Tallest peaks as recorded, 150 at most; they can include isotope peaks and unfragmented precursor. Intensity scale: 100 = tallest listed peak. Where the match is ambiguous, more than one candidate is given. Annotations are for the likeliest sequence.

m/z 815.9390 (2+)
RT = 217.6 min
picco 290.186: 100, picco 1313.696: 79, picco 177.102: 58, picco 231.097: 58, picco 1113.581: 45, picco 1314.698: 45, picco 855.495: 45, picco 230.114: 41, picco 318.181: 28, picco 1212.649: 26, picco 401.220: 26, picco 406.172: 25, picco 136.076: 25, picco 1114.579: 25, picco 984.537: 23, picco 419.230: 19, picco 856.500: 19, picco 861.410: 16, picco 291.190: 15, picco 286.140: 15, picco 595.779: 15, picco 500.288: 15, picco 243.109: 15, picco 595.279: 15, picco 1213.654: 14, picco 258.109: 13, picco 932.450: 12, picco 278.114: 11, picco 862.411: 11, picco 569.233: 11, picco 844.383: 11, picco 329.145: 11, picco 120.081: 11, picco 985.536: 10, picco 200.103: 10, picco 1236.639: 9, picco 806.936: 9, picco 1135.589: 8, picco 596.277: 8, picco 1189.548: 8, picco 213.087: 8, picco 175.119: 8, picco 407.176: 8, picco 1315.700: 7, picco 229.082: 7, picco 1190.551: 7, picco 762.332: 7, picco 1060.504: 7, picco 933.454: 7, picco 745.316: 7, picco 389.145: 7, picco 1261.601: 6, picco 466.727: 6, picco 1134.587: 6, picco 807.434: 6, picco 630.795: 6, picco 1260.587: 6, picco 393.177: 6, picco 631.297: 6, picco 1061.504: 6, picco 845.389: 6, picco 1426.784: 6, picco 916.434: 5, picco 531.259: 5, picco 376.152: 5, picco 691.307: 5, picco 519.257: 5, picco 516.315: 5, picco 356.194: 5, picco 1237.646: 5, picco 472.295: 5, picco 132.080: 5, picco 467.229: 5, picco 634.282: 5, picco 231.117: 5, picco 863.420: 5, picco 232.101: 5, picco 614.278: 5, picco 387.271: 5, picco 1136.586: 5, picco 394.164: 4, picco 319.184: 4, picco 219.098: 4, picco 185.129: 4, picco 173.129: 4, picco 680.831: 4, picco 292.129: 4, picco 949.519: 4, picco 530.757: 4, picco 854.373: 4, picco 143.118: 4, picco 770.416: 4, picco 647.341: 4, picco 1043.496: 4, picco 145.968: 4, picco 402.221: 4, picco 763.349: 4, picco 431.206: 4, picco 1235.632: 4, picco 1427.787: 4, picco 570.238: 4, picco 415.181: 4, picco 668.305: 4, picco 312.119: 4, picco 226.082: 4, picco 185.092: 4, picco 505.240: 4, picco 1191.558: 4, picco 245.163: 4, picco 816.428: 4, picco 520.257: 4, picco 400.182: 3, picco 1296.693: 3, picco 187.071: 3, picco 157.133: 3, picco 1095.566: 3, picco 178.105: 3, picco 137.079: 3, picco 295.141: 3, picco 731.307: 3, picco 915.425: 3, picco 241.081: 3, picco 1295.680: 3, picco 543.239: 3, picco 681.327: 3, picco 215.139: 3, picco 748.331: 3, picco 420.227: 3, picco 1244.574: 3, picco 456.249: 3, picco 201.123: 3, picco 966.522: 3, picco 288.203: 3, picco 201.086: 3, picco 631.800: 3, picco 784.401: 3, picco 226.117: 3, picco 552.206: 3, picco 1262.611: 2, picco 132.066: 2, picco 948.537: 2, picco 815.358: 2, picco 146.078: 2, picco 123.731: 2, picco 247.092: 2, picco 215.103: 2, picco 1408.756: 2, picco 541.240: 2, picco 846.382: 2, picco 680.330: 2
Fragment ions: a2+ 290.186, y11+ 1313.696, a1+ 177.102, y9+ 1113.581, y11+ M+1 1314.698, y7+ 855.495, b2+ 318.181, y10+ 1212.649, b3-H2O+ 401.220, y9+ M+1 1114.579, y8+ 984.537, b3+ 419.230, y7+ M+1 856.500, a2+ M+1 291.190, b4-H2O+ 500.288, y10+ M+1 1213.654, Imm-F 120.081, y8+ M+1 985.536, prec-H2O++ 806.936, y1+ 175.119, y11+ M+2 1315.700, prec-H2O++ M+1 807.434, y12+ 1426.784, y4+ 516.315, y3+ 387.271, b2+ M+1 319.184, TV-CO internal 173.129, b5+ 647.341, b3-H2O+ M+1 402.221, y12+ M+1 1427.787, y11-H2O+ M+1 1296.693, y9-H2O+ 1095.566, a1+ M+1 178.105, y11-H2O+ 1295.680, LT internal 215.139, TV internal 201.123, y8-H2O+ 966.522, y2+ 288.203
Proposed sequence: (+57.02)-FLTVEEPLEEVLR
Confidence: 80%
Next best: none
Observed mass: 1629.863 Da

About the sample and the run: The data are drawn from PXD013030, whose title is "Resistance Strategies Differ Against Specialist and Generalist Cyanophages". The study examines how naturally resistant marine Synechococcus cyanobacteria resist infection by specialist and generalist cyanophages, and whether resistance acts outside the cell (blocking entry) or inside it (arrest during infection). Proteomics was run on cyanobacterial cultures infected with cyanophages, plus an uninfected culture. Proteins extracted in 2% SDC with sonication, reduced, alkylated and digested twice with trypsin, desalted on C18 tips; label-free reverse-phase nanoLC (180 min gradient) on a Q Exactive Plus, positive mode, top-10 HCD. Enzymatic digestion was performed using trypsin. The peptide ions were fragmented by HCD.